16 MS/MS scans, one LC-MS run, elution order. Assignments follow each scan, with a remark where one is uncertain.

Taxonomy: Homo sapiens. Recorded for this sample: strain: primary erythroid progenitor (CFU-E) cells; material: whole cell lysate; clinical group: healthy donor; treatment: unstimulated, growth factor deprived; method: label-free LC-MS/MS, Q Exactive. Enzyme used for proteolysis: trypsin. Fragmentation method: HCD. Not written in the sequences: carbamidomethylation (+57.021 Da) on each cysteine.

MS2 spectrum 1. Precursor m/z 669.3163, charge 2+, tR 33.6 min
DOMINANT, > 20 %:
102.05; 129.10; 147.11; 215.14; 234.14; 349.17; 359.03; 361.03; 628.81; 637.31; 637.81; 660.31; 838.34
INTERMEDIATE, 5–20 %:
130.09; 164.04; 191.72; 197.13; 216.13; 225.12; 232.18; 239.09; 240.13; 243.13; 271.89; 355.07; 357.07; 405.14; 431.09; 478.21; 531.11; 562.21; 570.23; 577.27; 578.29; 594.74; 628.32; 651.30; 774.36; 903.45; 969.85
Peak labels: 147.11 is y1 +K, 234.14 is y2 +S, 349.17 is y3 +D, 478.21 is y4 +E, 243.13 is b2 +EL, 129.10 is y1-H2O, 130.09 is y1-NH3, 216.13 is y2-H2O, 774.36 is y7-CH4SO, 225.12 is b2-H2O, 102.05 is a1, 215.14 is a2, 637.31 is parent-CH4SO++, 660.31 is parent-H2O++, 637.81 is parent-CH4SO++ M+1
Match: ELEKNM[Oxidation]VEDSK
Assignment confidence: 99%

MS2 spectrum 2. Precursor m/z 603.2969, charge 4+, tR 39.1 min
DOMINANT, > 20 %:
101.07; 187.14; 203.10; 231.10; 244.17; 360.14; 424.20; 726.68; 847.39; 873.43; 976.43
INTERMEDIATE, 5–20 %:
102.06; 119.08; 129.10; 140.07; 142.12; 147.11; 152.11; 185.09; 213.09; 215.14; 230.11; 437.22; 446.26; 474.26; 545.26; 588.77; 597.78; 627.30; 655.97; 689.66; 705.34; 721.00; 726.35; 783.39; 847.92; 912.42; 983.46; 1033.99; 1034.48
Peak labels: 147.11 is y1 +K, 446.26 is y4 +EGI, 705.34 is y7 +SGD, 873.43 is y9 +PA, 437.22 is y9++, 983.46 is y19++, 655.97 is y19+++, 1033.99 is y20++ +T, 689.66 is y20+++, 215.14 is b2 +LT, 129.10 is y1-H2O, 187.14 is a2, 101.07 is Imm-Q, 102.06 is Imm-E
Match: LTQTSGQSTHTHKEPASGDEGIK via the M+1 peak
Assignment confidence: 90%
Probable co-eluting peptide: TEEPM[Oxidation]ETEPK [z=2] - 231.10 is b2, 244.17 is y2, 360.14 is b3, 474.26 is y4, 847.39 is y7, 976.43 is y8

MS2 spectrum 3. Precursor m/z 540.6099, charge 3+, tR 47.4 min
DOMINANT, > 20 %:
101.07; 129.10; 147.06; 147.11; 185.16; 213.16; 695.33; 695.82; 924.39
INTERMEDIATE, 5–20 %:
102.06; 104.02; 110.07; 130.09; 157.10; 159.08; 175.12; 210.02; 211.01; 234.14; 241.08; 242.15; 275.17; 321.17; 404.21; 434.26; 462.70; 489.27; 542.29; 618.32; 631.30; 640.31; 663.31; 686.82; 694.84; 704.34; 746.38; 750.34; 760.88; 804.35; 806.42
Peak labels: 147.11 is y1 +K, 234.14 is y2 +S, 321.17 is y3 +S, 434.26 is y4 +I, 806.42 is y7 +N[Deamidated]KE, 640.31 is y11++, 704.34 is y12++ +Q, 760.88 is y13++ +L, 213.16 is b2 +VL, 129.10 is y1-H2O, 130.09 is y1-NH3, 631.30 is y11-H2O++, 695.33 is y12-H2O++, 695.82 is y12-NH3++, 185.16 is a2, 242.15 is int LQ, 101.07 is Imm-Q, 102.06 is Imm-E
Match: VLQEESQN[Deamidated]KEISSK
Assignment confidence: 95%

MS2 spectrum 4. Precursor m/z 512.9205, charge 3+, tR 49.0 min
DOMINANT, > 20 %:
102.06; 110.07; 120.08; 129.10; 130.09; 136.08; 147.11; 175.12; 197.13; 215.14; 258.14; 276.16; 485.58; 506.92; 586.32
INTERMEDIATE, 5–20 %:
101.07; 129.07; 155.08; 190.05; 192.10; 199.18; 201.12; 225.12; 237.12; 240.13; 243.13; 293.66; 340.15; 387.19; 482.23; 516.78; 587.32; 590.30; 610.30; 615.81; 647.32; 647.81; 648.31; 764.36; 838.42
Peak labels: 147.11 is y1 +K, 276.16 is y2 +E, 647.32 is y5 +ELE, 516.78 is y8++ +KEK, 590.30 is y9++ +M[Oxidation], 647.81 is y10++ +D, 243.13 is b2 +EL, 129.10 is y1-H2O, 130.09 is y1-NH3, 258.14 is y2-H2O, 387.19 is y3-H2O, 615.81 is y10-CH4SO++, 225.12 is b2-H2O, 340.15 is b3-H2O, 102.06 is a1, 215.14 is a2, 506.92 is parent-H2O+++, 648.31 is y10++ M+1
Match: ELDM[Oxidation]KEKELEEK
Assignment confidence: 99%

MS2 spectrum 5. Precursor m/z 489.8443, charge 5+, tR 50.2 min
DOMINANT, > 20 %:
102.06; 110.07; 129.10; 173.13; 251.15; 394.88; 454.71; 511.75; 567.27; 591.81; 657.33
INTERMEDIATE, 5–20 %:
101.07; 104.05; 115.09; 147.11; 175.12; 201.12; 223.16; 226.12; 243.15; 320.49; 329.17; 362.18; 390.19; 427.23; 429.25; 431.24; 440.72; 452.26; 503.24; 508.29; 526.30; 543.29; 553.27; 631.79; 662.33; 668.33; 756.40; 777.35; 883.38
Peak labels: 175.12 is y1 +R, 431.24 is y3 +QQ, 657.33 is y5 +PE, 329.17 is y5++, 756.40 is y6 +V, 543.29 is y9++ +SNK, 591.81 is y10++ +P, 394.88 is y10+++, 251.15 is b2 +HL, 390.19 is b6++, 454.71 is b7++ +E, 503.24 is b8++ +P, 567.27 is b9++ +Q, 631.79 is b10++ +E, 362.18 is b3-H2O, 223.16 is a2, 226.12 is int PQ, 243.15 is int NK, 427.23 is int PSNK, 429.25 is int SNKV, 526.30 is int PSNKV, 101.07 is Imm-Q, 102.06 is Imm-E, 110.07 is Imm-H
Match: HLEQRDEPQEPSNKVPEQQR via the M+1 peak
Assignment confidence: 90%

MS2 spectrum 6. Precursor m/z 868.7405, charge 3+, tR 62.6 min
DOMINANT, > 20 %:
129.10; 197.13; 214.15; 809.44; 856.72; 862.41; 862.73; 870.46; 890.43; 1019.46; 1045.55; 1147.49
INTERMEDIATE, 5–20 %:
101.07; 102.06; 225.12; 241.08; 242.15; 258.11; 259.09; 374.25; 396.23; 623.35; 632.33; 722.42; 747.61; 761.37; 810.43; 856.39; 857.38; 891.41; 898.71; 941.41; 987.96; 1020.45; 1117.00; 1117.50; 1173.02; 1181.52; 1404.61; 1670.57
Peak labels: 374.25 is y3 +ARK, 632.33 is y5 +EE, 761.37 is y6 +E, 890.43 is y7 +E, 1019.46 is y8 +E, 1147.49 is y9 +Q, 1404.61 is y11 +EQ, 987.96 is y16++, 1117.00 is y18++ +EE, 1181.52 is y19++ +E, 242.15 is b2 +QL, 857.38 is b14++, 129.10 is y1-H2O, 1173.02 is y19-NH3++, 225.12 is b2-NH3, 941.41 is b8-NH3, 101.07 is a1, 214.15 is a2, 862.41 is parent-H2O+++, 862.73 is parent-NH3+++, 241.08 is int EE-H2O, 258.11 is int QE, 259.09 is int EE, 102.06 is Imm-E, 1117.50 is y18++ M+1
Match: QLEEEKNSLQEQQEEEEEARK via the M+1 peak
Assignment confidence: 90%

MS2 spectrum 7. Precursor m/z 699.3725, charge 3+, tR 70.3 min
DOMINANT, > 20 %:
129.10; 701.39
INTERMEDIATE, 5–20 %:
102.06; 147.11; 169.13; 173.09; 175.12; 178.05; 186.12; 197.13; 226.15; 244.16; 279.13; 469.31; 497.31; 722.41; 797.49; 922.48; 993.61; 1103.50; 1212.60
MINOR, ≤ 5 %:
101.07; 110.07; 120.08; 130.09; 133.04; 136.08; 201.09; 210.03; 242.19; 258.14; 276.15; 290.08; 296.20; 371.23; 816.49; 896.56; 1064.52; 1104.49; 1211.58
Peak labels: 147.11 is y1 +K, 244.16 is y2 +P, 469.31 is y4 +PK, 797.49 is y7 +VTQ, 896.56 is y8 +V, 993.61 is y9 +P, 497.31 is y9++, 242.19 is b2 +IK, 371.23 is b3 +E, 1103.50 is b9, 129.10 is y1-H2O, 130.09 is y1-NH3, 226.15 is y2-H2O, 296.20 is int PVV, 101.07 is Imm-Q, 102.06 is Imm-E, 133.04 is Imm-C(cam)
Match: IKELN[Deamidated]NTCEPVVTQPKPK
Assignment confidence: 45%
Alternatives: IKELNN[Deamidated]TCEPVVTQPKPK (40%)
Too few site-determining ions to place the modification firmly.

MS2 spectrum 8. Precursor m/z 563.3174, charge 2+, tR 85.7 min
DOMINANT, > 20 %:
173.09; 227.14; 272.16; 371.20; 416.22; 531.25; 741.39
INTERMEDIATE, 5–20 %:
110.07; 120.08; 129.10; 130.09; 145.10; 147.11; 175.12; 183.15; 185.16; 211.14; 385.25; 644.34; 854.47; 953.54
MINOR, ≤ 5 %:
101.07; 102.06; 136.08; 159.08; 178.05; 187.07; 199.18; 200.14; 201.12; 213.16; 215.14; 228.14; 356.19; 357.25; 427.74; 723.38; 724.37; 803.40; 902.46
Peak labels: 175.12 is y1 +R, 416.22 is y4 +GSP, 531.25 is y5 +N[Deamidated], 644.34 is y6 +I, 741.39 is y7 +P, 371.20 is y7++, 427.74 is y8++ +I, 953.54 is y9 +V, 173.09 is b2 +TA, 272.16 is b3 +V, 385.25 is b4 +I, 723.38 is y7-H2O, 724.37 is y7-NH3, 145.10 is a2, 357.25 is a4, 183.15 is int IP-CO, 185.16 is int VI-CO, 211.14 is int IP, 213.16 is int VI
Match: TAVIPIN[Deamidated]GSPR
Assignment confidence: 99%

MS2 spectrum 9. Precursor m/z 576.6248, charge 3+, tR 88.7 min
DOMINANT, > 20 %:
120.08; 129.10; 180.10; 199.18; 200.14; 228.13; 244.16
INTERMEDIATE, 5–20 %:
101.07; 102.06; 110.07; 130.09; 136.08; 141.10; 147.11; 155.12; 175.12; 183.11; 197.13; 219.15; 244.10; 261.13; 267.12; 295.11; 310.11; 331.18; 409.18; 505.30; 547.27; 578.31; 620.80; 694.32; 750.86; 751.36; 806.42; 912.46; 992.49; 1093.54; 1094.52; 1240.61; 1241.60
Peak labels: 147.11 is y1 +K, 505.30 is y4 +TKE, 806.42 is y7 +TEA, 992.49 is y9 +GE, 1093.54 is y10 +T, 547.27 is y10++, 1240.61 is y11 +F, 620.80 is y11++, 694.32 is y12++ +M[Oxidation], 750.86 is y13++ +L, 228.13 is b2 +NI, 129.10 is y1-H2O, 130.09 is y1-NH3, 200.14 is a2, 261.13 is int LM[Oxidation], 267.12 is int M[Oxidation]F-CO, 295.11 is int M[Oxidation]F, 102.06 is Imm-E, 120.08 is Imm-F, 751.36 is y13++ M+1
Match: NILM[Oxidation]FTGETEATKEK
Assignment confidence: 99%

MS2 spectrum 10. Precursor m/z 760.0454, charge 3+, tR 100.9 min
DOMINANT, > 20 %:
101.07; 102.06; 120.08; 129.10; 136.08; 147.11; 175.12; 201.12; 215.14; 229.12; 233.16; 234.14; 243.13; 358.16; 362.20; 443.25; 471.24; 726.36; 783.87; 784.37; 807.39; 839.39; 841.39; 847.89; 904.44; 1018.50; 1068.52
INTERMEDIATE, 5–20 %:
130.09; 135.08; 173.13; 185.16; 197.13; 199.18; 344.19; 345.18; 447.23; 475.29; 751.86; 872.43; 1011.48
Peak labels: 147.11 is y1 +K, 234.14 is y2 +S, 362.20 is y3 +Q, 475.29 is y4 +I, 726.36 is y12++, 783.87 is y13++ +D, 847.89 is y14++ +Q, 904.44 is y15++ +L, 1018.50 is y17++ +DL, 243.13 is b2 +LE, 358.16 is b3 +D, 471.24 is b4 +L, 129.10 is y1-H2O, 130.09 is y1-NH3, 344.19 is y3-H2O, 345.18 is y3-NH3, 751.86 is y13-CH4SO++, 839.39 is y14-NH3++, 215.14 is a2, 443.25 is a4, 201.12 is int DL-CO, 229.12 is int DL, 101.07 is Imm-Q, 102.06 is Imm-E, 784.37 is y13++ M+1
Match: LEDLLQDSM[Oxidation]DEKEQLIQSK
Assignment confidence: 99%

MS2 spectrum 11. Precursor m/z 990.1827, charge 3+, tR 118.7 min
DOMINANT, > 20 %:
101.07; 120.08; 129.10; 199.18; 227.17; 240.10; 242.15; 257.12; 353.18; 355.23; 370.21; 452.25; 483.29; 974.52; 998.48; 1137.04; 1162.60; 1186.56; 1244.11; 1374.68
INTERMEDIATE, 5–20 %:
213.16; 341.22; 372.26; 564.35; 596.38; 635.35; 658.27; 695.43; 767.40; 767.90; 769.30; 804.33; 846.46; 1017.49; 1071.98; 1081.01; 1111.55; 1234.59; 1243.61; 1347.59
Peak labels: 635.35 is y5, 974.52 is y8 +PLE, 1162.60 is y10 +ST, 1374.68 is y12 +PD, 1081.01 is y19++, 1243.61 is y22++ +IVI, 227.17 is b2 +II, 355.23 is b3 +Q, 483.29 is b4 +Q, 596.38 is b5 +I, 695.43 is b6 +V, 846.46 is b15++, 129.10 is y1-H2O, 1071.98 is y19-H2O++, 1234.59 is y22-H2O++, 199.18 is a2, 213.16 is int IV, 242.15 is int IQ, 257.12 is int QQ, 341.22 is int QIV, 370.21 is int IQQ, 101.07 is Imm-Q, 120.08 is Imm-F, 1244.11 is y22++ M+1
Match: IIQQIVIQN[Deamidated]DKGQDPDSTPLENFNIK
Assignment confidence: 30%
Alternatives: IIQQIVIQNDKGQDPDSTPLENFNIK via the M+1 peak (20%); IIQQIVIQ[Deamidated]NDKGQDPDSTPLENFNIK (20%); IIQQIVIQNDKGQ[Deamidated]DPDSTPLENFNIK (15%)

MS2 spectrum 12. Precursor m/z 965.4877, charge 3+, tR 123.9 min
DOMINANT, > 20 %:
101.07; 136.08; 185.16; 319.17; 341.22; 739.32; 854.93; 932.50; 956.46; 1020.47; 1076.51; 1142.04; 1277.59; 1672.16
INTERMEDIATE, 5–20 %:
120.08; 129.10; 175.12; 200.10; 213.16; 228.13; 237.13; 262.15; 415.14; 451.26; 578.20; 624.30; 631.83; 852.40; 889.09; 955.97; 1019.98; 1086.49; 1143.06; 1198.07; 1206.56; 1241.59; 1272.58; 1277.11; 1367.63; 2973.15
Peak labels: 175.12 is y1 +R, 262.15 is y2 +S, 319.17 is y3 +G, 631.83 is y11++, 854.93 is y15++, 955.97 is y17++ +SD, 1019.98 is y18++ +Q, 1142.04 is y20++ +ML, 1241.59 is y22++ +AQ, 1277.11 is y23++ +A, 213.16 is b2 +LV, 341.22 is b3 +Q, 185.16 is a2, 200.10 is int QA, 228.13 is int VQ, 101.07 is Imm-Q, 136.08 is Imm-Y, 956.46 is y17++ M+1
Match: LVQAAQMLQSDPYSVPARDYLIDGSR via the M+1 peak
Assignment confidence: 90%

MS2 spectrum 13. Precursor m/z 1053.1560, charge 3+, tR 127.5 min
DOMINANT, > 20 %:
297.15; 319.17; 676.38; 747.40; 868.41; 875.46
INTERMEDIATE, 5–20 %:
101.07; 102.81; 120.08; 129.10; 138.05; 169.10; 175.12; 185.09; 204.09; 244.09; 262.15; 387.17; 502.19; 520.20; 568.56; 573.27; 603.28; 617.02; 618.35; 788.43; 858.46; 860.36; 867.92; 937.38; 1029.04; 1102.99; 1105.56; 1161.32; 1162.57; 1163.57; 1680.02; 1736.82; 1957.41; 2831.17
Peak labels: 175.12 is y1 +R, 262.15 is y2 +S, 319.17 is y3 +G, 676.38 is y6 +PFL, 747.40 is y7 +A, 875.46 is y8 +Q, 1105.56 is y10 +TE, 1162.57 is y11 +G, 867.92 is y16++, 520.20 is b4, 858.46 is y8-NH3, 387.17 is b3-H2O, 502.19 is b4-H2O, 169.10 is int AP, 244.09 is int QD, 297.15 is int PAQ, 573.27 is int PAQFE, 603.28 is int PYNEV, 101.07 is Imm-Q, 120.08 is Imm-F, 1163.57 is y11 M+1
Match: EFQDAPYNEVTGAPAQFEGTEQAPFLGSR via the M+1 peak
Assignment confidence: 80%
Alternatives: EFQDAPYN[Deamidated]EVTGAPAQFEGTEQAPFLGSR (5%)
Either deamidation, or the instrument picked a heavier isotope.

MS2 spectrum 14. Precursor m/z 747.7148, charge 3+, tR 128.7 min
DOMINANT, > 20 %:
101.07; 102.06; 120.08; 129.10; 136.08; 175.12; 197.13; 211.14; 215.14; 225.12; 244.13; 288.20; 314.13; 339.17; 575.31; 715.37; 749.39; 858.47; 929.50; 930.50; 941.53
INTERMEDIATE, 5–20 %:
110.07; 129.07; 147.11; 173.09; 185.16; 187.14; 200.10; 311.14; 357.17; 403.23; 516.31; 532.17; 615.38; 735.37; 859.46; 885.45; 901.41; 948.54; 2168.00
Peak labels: 175.12 is y1 +R, 403.23 is y3 +LD, 516.31 is y4 +L, 615.38 is y5 +V, 858.47 is y8 +GGE, 929.50 is y9 +A, 885.45 is y17++, 173.09 is b2 +TA, 244.13 is b3 +A, 314.13 is int PTD, 102.06 is Imm-E
Match: TAAIN[Deamidated]ADELPTDVAGGEVLLDR
Assignment confidence: 75%
Alternatives: TAAINADELPTDVAGGEVLLDR via the M+1 peak (10%)
Either deamidation, or the instrument picked a heavier isotope.

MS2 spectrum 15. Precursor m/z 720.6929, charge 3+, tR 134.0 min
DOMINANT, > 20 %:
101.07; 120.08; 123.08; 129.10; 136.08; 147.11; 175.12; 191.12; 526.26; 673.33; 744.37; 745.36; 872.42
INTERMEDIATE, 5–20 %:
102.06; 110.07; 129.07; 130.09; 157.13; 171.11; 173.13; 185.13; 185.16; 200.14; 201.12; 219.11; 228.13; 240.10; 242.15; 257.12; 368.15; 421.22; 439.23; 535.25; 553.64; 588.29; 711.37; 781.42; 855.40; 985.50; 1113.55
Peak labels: 175.12 is y1 +R, 439.23 is y3 +TY, 526.26 is y4 +S, 673.33 is y5 +F, 744.37 is y6 +A, 872.42 is y7 +Q, 985.50 is y8 +L, 1113.55 is y9 +Q, 219.11 is b2 +FA, 421.22 is y3-H2O, 855.40 is y7-NH3, 191.12 is a2, 173.13 is int SL-CO, 200.14 is int VQ-CO, 201.12 is int SL, 228.13 is int VQ, 242.15 is int QL, 257.12 is int QQ, 101.07 is Imm-Q, 120.08 is Imm-F, 136.08 is Imm-Y
Match: FAN[Deamidated]SLTGVQQQLQAFSTYR
Assignment confidence: 40%
Alternatives: FANSLTGVQ[Deamidated]QQLQAFSTYR (30%); FANSLTGVQQ[Deamidated]QLQAFSTYR (20%)
Too few site-determining ions to place the modification firmly.

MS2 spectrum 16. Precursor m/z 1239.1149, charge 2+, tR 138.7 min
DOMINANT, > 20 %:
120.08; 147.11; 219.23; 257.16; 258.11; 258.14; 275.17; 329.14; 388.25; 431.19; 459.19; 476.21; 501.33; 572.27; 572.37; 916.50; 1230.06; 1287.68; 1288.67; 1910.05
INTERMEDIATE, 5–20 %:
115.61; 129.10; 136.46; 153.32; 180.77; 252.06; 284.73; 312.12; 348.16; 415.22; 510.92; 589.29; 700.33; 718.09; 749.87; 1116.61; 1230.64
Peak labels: 147.11 is y1 +K, 275.17 is y2 +Q, 388.25 is y3 +L, 501.33 is y4 +L, 572.37 is y5 +A, 916.50 is y9, 1116.61 is y11 +SL, 1230.64 is y12 +N, 1287.68 is y13 +G, 258.11 is b2 +QE, 329.14 is b3 +A, 476.21 is b4 +F, 589.29 is b5 +L, 129.10 is y1-H2O, 257.16 is y2-H2O, 258.14 is y2-NH3, 312.12 is b3-NH3, 459.19 is b4-NH3, 572.27 is b5-NH3, 700.33 is b6-H2O, 348.16 is int EAF, 120.08 is Imm-F
Match: QEAFLENEDLGNSLGSAEALLQK via the M+1 peak
Assignment confidence: 90%